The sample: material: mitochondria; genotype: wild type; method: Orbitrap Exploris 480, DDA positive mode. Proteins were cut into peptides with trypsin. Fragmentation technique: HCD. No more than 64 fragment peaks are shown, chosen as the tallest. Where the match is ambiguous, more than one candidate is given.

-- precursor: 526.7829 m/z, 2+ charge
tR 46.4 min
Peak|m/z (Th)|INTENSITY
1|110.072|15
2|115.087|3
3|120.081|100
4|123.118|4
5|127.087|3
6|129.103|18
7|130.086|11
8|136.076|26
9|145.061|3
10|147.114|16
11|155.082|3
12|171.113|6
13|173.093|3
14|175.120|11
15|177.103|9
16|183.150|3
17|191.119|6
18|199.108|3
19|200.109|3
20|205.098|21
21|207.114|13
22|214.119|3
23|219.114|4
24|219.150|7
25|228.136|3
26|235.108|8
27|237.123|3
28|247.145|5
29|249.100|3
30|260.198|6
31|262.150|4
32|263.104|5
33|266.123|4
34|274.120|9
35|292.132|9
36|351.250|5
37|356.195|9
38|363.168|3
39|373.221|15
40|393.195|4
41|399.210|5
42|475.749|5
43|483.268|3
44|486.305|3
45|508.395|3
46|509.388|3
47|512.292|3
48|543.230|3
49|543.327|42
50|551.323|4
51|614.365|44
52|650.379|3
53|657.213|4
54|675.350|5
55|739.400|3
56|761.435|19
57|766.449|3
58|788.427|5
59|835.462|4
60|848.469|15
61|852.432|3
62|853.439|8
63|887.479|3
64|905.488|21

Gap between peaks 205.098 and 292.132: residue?
Taking the difference yields 87.034, in agreement with serine (S), residue mass 87.032.

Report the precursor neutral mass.
1051.551 Da, found by subtracting 1.00728 from the m/z and multiplying the difference by 2.

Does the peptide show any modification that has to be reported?
None to report.

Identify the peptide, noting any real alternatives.
- FGSFAGLPTR (very strong, 99%)

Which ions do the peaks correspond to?
  175.120 y1
  373.221 y3
  486.305 y4
  543.327 y5
  614.365 y6
  761.435 y7
  848.469 y8
  905.488 y9
  205.098 b2
  292.132 b3
  356.195 y3-NH3
  887.479 y9-H2O
  274.120 b3-H2O
  177.103 a2
  145.061 int GS
  171.113 int GL
  191.119 int FA-CO
  199.108 int PT
  207.114 int SF-CO
  219.114 int FA
  235.108 int SF
  363.168 int GSFA
  120.081 imm(F)

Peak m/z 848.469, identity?
The annotation at m/z 848.469 is y8, which stands for the last 8 residues (SFAGLPTR), charge 1+.